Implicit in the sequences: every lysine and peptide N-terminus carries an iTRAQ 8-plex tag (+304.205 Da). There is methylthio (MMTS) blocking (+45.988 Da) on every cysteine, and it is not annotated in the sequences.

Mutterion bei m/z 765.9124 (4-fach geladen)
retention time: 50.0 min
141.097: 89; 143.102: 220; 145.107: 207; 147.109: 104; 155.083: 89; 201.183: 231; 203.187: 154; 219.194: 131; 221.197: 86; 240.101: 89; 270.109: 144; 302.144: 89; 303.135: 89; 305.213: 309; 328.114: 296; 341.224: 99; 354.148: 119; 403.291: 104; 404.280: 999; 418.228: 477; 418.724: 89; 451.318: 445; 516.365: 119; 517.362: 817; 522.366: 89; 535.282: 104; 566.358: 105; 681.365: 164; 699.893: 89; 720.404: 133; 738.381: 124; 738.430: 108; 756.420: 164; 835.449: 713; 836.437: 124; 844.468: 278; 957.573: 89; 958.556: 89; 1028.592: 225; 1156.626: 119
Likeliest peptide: VIPDDLAQQNLIVSNTEAPGDDK
Assignment confidence: strong
Modifications: only the fixed ones | Precursor mass error: -1.0 ppm | Explained intensity: 62% | Bonds covered: 9 of 22 | Protein: Desmocollin-2 (DSC2, Q02487) | Neutral mass: 3059.620 Da
Peaks accounted for: 451.32 -> y1 | 681.37 -> y3 | 738.38 -> y4 | 835.45 -> y5 | 418.23 -> y5^2+ | 404.28 -> b1 | 517.36 -> b2 | 844.47 -> b5 | 957.57 -> b6 | 1028.59 -> b7 | 155.08 -> int. PG | 270.11 -> int. PGD | 328.11 -> int. PDD | 305.21 -> tag ion

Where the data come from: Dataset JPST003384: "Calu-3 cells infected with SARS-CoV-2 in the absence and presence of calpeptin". The origin of the sample is Homo sapiens. The sample: strain: Calu-3; material: cells. Digested with trypsin. These spectra were measured on TripleTOF 5600.